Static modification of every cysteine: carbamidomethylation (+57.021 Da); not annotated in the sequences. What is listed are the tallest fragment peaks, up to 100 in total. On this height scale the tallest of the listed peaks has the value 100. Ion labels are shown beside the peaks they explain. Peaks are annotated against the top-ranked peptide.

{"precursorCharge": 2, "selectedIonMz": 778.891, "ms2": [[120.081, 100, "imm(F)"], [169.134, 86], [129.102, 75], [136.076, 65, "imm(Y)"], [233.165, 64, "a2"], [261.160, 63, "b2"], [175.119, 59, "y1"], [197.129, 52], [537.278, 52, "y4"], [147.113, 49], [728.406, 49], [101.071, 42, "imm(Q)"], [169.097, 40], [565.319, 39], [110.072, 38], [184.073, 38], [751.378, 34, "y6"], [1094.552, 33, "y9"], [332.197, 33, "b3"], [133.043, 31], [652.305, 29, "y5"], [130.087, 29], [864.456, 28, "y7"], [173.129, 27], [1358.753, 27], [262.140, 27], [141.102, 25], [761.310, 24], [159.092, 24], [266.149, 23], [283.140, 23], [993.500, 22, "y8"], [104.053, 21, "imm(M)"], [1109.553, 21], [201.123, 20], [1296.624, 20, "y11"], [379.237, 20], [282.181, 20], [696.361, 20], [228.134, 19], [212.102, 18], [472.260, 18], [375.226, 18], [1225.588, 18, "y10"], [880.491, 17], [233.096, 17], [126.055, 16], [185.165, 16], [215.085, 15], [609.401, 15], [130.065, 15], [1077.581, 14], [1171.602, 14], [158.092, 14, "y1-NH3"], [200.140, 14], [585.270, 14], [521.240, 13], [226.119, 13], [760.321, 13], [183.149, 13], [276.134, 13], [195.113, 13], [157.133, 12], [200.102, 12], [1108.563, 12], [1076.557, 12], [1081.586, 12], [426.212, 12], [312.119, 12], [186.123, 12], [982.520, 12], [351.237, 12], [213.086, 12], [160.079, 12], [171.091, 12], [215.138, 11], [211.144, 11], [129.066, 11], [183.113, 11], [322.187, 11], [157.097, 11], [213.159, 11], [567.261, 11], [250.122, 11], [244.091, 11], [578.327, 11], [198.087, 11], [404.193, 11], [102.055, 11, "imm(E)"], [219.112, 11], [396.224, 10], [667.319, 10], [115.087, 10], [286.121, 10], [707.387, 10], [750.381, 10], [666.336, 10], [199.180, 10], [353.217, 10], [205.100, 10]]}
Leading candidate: IFAMTELVDAYQR
Reliability: confident
PTMs: none; Molecular formula: C70H109N17O21S; Share of listed intensity explained: 31%; Bonds covered: 9 of 12; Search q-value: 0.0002; Taxon: Neurospora crassa; Order taken from the database: I1-F2, A10-Q12

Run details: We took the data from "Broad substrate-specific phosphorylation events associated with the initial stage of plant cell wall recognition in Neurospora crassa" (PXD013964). Species: Neurospora crassa. Sample details: strain: FGSC 2489; genotype: wild type; medium: Vogel's salts, pre-grown on 2% sucrose; treatment: glucomannodextrins; dose: 2 mM; time: 2 minute. Digestion: trypsin. These spectra were measured on Q Exactive.